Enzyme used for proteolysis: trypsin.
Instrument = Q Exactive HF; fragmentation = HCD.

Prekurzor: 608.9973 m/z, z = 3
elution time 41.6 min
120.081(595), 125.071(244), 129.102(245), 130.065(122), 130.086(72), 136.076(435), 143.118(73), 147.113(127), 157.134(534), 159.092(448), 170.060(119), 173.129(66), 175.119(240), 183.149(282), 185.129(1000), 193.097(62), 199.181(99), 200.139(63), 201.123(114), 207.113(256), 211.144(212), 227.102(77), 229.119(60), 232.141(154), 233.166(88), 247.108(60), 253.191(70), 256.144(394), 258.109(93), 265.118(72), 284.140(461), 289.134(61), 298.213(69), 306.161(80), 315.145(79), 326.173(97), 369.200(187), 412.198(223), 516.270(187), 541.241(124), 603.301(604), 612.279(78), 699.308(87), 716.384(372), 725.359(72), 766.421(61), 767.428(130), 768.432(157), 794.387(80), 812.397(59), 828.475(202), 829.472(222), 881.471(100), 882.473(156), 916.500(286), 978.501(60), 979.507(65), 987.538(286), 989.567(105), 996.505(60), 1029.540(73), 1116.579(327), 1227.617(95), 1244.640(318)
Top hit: IALPWQEASLLSFHGR
Posterior probability: 0.99
Alternative assignments: none in contention
Mods: none; Formula: C85H129N23O22; Calculated monoisotopic mass: 1823.9683 Da; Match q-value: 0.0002; Precursor neutral mass: 1823.970 Da; Residues whose order the peaks leave open: I1-A2, P4-W5
Fragment matches: immonium F (120.08), a2 (157.13), immonium W (159.09), internal-SL-CO (173.13), y1 (175.12), internal-LP-CO (183.15), b2 (185.13), internal-SL (201.12), internal-LP (211.14), y2 (232.14), internal-PW-CO (256.14), internal-QE (258.11), internal-PW (284.14), b3 (298.21), internal-WQ (315.15), y3 (369.20), internal-PWQ (412.20), y4 (516.27), internal-PWQE (541.24), y5 (603.30), internal-PWQEA (612.28), internal-PWQEAS (699.31), y6 (716.38), y7 (829.47), y8 (916.50), b9-H2O (978.50), b9-H2O iso1 (979.51), y9 (987.54), y10 (1116.58), y11-NH3 (1227.62), y11 (1244.64)